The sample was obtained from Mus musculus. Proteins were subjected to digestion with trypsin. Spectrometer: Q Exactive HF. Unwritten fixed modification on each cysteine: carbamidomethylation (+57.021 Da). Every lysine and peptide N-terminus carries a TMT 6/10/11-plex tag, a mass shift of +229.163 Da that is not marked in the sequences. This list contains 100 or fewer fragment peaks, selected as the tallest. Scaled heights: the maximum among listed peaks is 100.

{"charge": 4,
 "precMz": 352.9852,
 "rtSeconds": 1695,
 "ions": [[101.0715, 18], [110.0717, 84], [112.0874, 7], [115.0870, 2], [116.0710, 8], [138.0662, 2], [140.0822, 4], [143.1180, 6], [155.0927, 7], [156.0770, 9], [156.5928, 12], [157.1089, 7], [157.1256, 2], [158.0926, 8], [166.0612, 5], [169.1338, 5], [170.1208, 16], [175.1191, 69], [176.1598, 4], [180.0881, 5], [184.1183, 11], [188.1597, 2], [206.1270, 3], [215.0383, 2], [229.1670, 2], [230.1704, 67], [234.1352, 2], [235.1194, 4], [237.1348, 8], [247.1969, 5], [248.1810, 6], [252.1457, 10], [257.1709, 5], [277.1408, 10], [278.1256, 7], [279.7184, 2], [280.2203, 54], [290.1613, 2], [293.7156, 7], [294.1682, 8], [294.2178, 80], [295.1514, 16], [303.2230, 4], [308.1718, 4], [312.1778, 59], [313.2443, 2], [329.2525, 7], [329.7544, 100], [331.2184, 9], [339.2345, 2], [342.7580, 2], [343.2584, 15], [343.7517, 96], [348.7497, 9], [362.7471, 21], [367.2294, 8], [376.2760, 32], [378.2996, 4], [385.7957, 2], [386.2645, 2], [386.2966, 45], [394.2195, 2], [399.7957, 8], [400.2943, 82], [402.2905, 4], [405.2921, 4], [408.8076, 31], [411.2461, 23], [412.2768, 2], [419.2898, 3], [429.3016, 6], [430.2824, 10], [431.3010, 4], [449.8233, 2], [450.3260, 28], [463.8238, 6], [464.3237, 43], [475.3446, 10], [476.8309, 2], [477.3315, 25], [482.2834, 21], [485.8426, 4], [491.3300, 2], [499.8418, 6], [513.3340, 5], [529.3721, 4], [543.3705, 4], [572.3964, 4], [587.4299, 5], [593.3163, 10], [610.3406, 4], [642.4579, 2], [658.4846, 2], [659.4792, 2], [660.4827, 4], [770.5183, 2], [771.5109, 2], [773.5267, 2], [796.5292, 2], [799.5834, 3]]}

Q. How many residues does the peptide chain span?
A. 8 residues.

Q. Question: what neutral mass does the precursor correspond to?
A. 1407.912 Da, where the mass equals 4 times (m/z − 1.00728).

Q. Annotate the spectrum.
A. {"Imm-Q": 101.0715, "Imm-H": 110.0717, "Imm-R-NH3": 112.0874, "y2^2": 156.5928, "y1-H2O": 157.1089, "y1-NH3": 158.0926, "y1": 175.1191, "y3^2": 206.1270, "tag ion": 230.1704, "internal-VH": 237.1348, "y2-H2O": 294.1682, "b1^2": 294.2178, "y2-NH3": 295.1514, "internal-AVH": 308.1718, "y2": 312.1778, "b2^2": 343.7517, "y3-NH3": 394.2195, "b3^2": 400.2943, "y3": 411.2461, "b7^3": 412.2768, "b4^2": 464.3237, "y4": 482.2834, "b5-NH3^2": 491.3300, "b5^2": 499.8418, "b1": 587.4299, "y5-NH3": 593.3163, "y5": 610.3406, "b3": 799.5834}

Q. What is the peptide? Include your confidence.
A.
1. KVLQAVHR - 99%

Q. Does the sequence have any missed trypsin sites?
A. The count is 1, after K1.

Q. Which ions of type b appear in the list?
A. b1, b2, b3, b4, b5 and b7.

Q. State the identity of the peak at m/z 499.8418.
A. m/z 499.8418 = b5^2; the first 5 residues (KVLQA), charge 2+.